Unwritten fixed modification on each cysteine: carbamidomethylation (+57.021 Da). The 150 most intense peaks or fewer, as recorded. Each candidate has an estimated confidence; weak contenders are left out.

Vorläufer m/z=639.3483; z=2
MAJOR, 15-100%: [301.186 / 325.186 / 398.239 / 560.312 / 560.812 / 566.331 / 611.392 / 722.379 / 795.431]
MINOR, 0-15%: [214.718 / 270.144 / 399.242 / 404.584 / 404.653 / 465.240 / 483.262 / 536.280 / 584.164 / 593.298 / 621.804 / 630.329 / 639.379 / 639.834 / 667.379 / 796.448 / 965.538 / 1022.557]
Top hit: GTPGK[Acetyl]GATPAPPGK
Match probability: 0.99
Cleavages seen: 8 of 13
Taxon: Homo sapiens
Order taken from the database: G1-T2, G6-A7, P9-A10, P12-K14
What each peak is:
398.24: y4
560.31: y12^2+
560.81: y12^2+ iso1
301.19: y3
795.43: y9
566.33: y6
325.19: y7-18^2+
1022.56: y11
399.24: y4 iso1
965.54: y10
667.38: y7
270.14: ATP internal
465.24: b5-18
630.33: parent-18^2+
483.26: b5
593.30: b7-18

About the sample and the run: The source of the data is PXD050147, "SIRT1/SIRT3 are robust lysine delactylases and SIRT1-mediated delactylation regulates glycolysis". This one is from Homo sapiens. The sample: strain: HepG2; material: cells; health: hepatoblastoma; genotype: wild type; extract: lysine acetylation peptide enrichment (pan anti-Kac). Proteolytic enzyme: trypsin. MS instrument: Q Exactive HF | fragmentation: HCD.